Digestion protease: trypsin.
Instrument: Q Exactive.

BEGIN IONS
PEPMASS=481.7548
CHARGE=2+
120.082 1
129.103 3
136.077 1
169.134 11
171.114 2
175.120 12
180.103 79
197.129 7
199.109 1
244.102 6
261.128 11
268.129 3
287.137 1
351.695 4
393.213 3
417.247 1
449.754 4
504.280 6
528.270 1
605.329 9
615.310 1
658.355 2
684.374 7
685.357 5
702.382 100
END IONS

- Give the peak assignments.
  y6+: 702.38
y1+: 175.12
b2+: 261.13
y5+: 605.33
b2-CH4SO+: 197.13
y6-H2O+: 684.37
y4+: 504.28
y6-NH3+: 685.36
p-CH4SO++: 449.75
y6++: 351.70
int PT-CO: 171.11
int PTSLE: 528.27
y2-NH3+: 287.14
y3+: 417.25
int PT: 199.11

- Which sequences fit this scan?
  1. LM(ox)PTSLER (firm)

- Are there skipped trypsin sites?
  None were missed.